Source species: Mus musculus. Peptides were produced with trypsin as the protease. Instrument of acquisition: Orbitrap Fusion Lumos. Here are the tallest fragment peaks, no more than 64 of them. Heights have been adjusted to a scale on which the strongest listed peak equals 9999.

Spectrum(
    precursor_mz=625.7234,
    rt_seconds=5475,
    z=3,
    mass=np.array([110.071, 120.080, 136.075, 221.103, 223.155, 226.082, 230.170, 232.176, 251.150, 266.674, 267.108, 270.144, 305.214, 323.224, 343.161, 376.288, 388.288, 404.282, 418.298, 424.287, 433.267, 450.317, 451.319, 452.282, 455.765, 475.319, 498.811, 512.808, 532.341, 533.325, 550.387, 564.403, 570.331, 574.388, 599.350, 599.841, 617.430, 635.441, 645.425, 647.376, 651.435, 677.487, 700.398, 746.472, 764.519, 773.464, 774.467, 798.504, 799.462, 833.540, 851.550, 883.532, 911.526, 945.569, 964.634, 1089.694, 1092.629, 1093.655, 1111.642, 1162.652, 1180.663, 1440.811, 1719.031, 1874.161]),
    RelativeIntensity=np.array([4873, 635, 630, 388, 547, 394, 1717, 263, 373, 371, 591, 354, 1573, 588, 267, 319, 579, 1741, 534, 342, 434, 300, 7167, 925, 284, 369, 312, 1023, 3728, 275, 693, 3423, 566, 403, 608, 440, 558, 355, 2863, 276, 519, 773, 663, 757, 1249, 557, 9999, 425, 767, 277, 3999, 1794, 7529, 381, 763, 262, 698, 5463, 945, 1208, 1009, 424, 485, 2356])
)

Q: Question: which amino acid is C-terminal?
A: Lysine, i.e. K.

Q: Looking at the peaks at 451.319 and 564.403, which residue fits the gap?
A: A difference of 113.084 is observed; it matches leucine or isoleucine (L/I), residue mass 113.084.

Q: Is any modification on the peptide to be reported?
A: Yes, this peptide has a TMTpro tag on the N-terminus and a TMTpro tag on K11.

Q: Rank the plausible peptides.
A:
- (+304.21)-VQIEHISSLIK(+304.21), 99%

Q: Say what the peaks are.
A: 110.071 -> Imm-H, 223.155 -> int HI-CO, 251.150 -> int HI, 267.108 -> int EH, 305.214 -> cleaved tag, 376.288 -> a1+, 404.282 -> b1+, 451.319 -> y1+, 512.808 -> b6++, 532.341 -> b2+, 564.403 -> y2+, 599.841 -> b8++, 617.430 -> a3+, 645.425 -> b3+, 647.376 -> b9-H2O++, 677.487 -> y3+, 746.472 -> a4+, 764.519 -> y4+, 774.467 -> b4+, 833.540 -> y5-H2O+, 851.550 -> y5+, 883.532 -> a5+, 911.526 -> b5+, 964.634 -> y6+, 1111.642 -> b7+, 1180.663 -> b8-H2O+

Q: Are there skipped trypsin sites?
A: Zero.

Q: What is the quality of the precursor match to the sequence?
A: Against the calculated m/z of 625.7235, the error is -0.1 ppm.

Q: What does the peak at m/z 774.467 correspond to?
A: Ion b4+ is the peak at m/z 774.467: the first 4 residues (VQIE), charge 1+.

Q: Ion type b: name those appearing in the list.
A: b1, b2, b3, b4, b5, b6, b7 and b8.